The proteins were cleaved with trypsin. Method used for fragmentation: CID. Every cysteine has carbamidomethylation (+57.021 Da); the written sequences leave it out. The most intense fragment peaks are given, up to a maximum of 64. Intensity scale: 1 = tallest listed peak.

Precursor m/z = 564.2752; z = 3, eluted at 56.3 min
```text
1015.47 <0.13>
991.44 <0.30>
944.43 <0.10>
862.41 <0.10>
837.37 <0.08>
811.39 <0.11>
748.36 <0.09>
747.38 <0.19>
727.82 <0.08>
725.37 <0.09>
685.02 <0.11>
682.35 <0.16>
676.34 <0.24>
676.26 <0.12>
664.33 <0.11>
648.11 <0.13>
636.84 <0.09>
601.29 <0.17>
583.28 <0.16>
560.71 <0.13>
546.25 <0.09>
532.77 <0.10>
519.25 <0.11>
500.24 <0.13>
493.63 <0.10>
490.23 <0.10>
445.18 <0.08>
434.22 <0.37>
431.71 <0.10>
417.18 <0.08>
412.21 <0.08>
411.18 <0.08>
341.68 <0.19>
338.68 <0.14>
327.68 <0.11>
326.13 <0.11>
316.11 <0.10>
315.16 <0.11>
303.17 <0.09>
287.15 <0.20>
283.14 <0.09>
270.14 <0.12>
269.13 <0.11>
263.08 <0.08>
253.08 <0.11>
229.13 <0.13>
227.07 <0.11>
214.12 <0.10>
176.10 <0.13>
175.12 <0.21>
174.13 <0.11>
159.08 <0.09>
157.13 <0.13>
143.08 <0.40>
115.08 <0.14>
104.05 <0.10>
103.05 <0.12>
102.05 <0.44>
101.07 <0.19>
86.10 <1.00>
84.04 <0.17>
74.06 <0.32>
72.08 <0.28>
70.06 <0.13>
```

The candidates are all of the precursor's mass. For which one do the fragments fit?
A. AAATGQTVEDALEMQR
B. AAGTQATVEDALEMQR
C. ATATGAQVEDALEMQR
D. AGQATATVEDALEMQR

A
Compare the matched b and y ions: 15 for A, 13 for B, 11 for C and 12 for D.

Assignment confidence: 99%
Fragment annotation: imm V (72.08), imm T (74.06), imm E-H2O (84.04), imm L/I (86.10), imm Q (101.07), imm E (102.05), imm M (104.05), b2 (143.08), internal-TG (159.08), y1 (175.12), b3 (214.12), b4 (315.16), internal-EDA (316.11), y5 2+ (338.68), y7 2+ (431.71), y3 (434.22), b6 (500.24), b7-H2O (583.28), b7 (601.29), y5 (676.34), b8-H2O (682.35), y6 (747.38), b9-H2O (811.39), y7 (862.41), b10 (944.43), y8 (991.44), b11 (1015.47)